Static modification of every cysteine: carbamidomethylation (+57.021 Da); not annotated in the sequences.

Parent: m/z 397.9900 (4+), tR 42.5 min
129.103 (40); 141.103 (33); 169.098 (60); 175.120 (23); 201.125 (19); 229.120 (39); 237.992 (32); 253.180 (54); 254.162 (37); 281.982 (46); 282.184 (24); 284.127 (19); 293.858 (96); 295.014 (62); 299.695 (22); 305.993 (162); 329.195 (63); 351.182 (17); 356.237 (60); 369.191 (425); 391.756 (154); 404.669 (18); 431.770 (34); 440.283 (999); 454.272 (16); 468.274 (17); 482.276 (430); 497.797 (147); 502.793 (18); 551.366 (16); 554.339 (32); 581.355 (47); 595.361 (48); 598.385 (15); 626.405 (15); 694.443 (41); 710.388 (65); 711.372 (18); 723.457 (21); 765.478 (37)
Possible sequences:
  RPDILDPALLRPGR	35%
  RPDIIDPAILRPGR	35%
  RPDLLDPALLRPGR	15%
  RPDLIDPALLRPGR	15%
Leucine and isoleucine cannot be told apart here.
Ion assignments for the first candidate: 175.120 = y1; 329.195 = y3; 598.385 = y5; 299.695 = y5^2; 356.237 = y6^2; 391.756 = y7^2; 440.283 = y8^2; 293.858 = y8^3; 497.797 = y9^2; 554.339 = y10^2; 254.162 = b2; 369.191 = b3; 482.276 = b4; 595.361 = b5; 710.388 = b6; 468.274 = y4-NH3; 581.355 = y5-NH3; 694.443 = y6-NH3; 765.478 = y7-NH3; 431.770 = y8-NH3^2; 351.182 = b3-H2O; 141.103 = int PA-CO; 169.098 = int PA; 201.125 = int DI-CO; 229.120 = int DI; 282.184 = int PAL; 284.127 = int DPA; 551.366 = int PALLR

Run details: The sample was sourced from Homo sapiens. Fragmentation | HCD.